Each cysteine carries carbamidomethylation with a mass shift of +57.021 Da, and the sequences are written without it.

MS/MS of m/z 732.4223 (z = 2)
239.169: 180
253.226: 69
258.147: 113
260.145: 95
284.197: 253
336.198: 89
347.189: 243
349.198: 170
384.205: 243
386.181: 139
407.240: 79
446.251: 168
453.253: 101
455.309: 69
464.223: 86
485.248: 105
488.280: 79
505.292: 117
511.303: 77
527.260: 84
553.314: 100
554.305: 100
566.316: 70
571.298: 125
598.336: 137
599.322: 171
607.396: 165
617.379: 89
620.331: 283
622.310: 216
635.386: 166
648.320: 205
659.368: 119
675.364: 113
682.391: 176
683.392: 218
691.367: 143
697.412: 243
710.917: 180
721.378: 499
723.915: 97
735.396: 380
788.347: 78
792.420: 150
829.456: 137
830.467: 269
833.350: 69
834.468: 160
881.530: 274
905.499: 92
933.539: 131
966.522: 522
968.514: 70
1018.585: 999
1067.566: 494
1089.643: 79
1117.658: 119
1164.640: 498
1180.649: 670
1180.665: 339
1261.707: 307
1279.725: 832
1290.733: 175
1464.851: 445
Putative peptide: ALVITHFVHVAEK
Certainty: 99%
PTMs: none; Elemental formula: C69H110N18O17; Precursor mass error: +0.3 ppm; Backbone bonds with an ion: 10 of 12; Protein match: RAS guanyl-releasing protein 2 (RASGRP2, Q7LDG7); Precursor neutral mass: 1462.830 Da
Peak annotations:
239.169: 180 <unknown>
253.226: 69 <unknown>
258.147: 113 <y2-H2O>
260.145: 95 <unknown>
284.197: 253 <b3>
336.198: 89 <unknown>
347.189: 243 <y3>
349.198: 170 <unknown>
384.205: 243 <HFV internal>
386.181: 139 <THF internal>
407.240: 79 <VHVA internal>
446.251: 168 <unknown>
453.253: 101 <unknown>
455.309: 69 <unknown>
464.223: 86 <unknown>
485.248: 105 <THFV internal>
488.280: 79 <unknown>
505.292: 117 <unknown>
511.303: 77 <unknown>
527.260: 84 <unknown>
553.314: 100 <unknown>
554.305: 100 <unknown>
566.316: 70 <unknown>
571.298: 125 <unknown>
598.336: 137 <unknown>
599.322: 171 <unknown>
607.396: 165 <a6>
617.379: 89 <b6-H2O>
620.331: 283 <unknown>
622.310: 216 <unknown>
635.386: 166 <b6>
648.320: 205 <unknown>
659.368: 119 <b12²⁺>
675.364: 113 <unknown>
682.391: 176 <y6>
683.392: 218 <unknown>
691.367: 143 <unknown>
697.412: 243 <unknown>
710.917: 180 <unknown>
721.378: 499 <unknown>
723.915: 97 <p-NH3²⁺>
735.396: 380 <unknown>
788.347: 78 <unknown>
792.420: 150 <unknown>
829.456: 137 <y7>
830.467: 269 <unknown>
833.350: 69 <unknown>
834.468: 160 <unknown>
881.530: 274 <b8>
905.499: 92 <unknown>
933.539: 131 <unknown>
966.522: 522 <y8>
968.514: 70 <unknown>
1018.585: 999 <b9>
1067.566: 494 <y9>
1089.643: 79 <unknown>
1117.658: 119 <b10>
1164.640: 498 <unknown>
1180.649: 670 <y10>
1180.665: 339 <unknown>
1261.707: 307 <y11-H2O>
1279.725: 832 <y11>
1290.733: 175 <unknown>
1464.851: 445 <unknown>

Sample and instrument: In terms of species, the sample is from Homo sapiens. Digestion enzyme: trypsin. Recorded on timsTOF Pro. Fragment m/z values are singly charged equivalents where a charge could be assigned, and as recorded otherwise.